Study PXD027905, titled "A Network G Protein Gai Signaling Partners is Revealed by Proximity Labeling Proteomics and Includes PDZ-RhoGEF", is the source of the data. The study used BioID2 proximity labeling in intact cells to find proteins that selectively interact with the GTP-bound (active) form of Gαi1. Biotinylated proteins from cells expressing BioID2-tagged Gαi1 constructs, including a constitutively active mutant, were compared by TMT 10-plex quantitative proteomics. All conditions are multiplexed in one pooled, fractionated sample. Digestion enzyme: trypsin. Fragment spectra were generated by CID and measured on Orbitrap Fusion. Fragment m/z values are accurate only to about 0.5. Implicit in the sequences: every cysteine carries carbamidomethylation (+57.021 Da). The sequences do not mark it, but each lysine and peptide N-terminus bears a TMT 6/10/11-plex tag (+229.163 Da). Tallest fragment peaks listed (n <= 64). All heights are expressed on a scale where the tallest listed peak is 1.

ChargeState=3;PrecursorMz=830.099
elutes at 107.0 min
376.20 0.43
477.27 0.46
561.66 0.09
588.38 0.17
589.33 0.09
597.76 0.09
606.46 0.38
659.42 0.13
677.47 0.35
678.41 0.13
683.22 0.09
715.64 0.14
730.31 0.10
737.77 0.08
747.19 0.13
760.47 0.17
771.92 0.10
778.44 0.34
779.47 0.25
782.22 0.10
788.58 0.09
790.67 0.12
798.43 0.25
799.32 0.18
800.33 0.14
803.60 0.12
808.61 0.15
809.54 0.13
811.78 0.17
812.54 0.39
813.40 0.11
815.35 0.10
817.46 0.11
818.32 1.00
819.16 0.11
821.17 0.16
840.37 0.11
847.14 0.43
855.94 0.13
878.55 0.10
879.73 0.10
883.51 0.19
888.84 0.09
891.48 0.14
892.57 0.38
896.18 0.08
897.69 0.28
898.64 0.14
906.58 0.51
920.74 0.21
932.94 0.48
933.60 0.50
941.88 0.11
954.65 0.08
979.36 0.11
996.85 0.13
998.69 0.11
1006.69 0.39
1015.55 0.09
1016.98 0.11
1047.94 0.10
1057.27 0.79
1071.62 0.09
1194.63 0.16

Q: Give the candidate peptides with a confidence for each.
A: TTMESISNTSTQSLTAETK
ID confidence: 99%

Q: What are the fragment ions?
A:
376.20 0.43 y1
477.27 0.46 y2
561.66 0.09 ?
588.38 0.17 y3-H2O
589.33 0.09 ?
597.76 0.09 b9^2
606.46 0.38 y3
659.42 0.13 y4-H2O
677.47 0.35 y4
678.41 0.13 y4 iso1
683.22 0.09 ?
715.64 0.14 ?
730.31 0.10 ?
737.77 0.08 ?
747.19 0.13 ?
760.47 0.17 y5-H2O
771.92 0.10 ?
778.44 0.34 y5
779.47 0.25 ?
782.22 0.10 ?
788.58 0.09 ?
790.67 0.12 ?
798.43 0.25 ?
799.32 0.18 ?
800.33 0.14 ?
803.60 0.12 ?
808.61 0.15 ?
809.54 0.13 ?
811.78 0.17 ?
812.54 0.39 ?
813.40 0.11 ?
815.35 0.10 ?
817.46 0.11 ?
818.32 1.00 ?
819.16 0.11 ?
821.17 0.16 ?
840.37 0.11 ?
847.14 0.43 ?
855.94 0.13 b14^2 or y14^2
878.55 0.10 ?
879.73 0.10 ?
883.51 0.19 ?
888.84 0.09 ?
891.48 0.14 y6
892.57 0.38 b6
896.18 0.08 ?
897.69 0.28 b15-H2O^2
898.64 0.14 ?
906.58 0.51 b15^2
920.74 0.21 ?
932.94 0.48 b16-H2O^2
933.60 0.50 ?
941.88 0.11 ?
954.65 0.08 ?
979.36 0.11 ?
996.85 0.13 ?
998.69 0.11 ?
1006.69 0.39 b17^2
1015.55 0.09 ?
1016.98 0.11 ?
1047.94 0.10 ?
1057.27 0.79 b18^2
1071.62 0.09 ?
1194.63 0.16 b9

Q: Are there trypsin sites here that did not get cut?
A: Zero missed sites.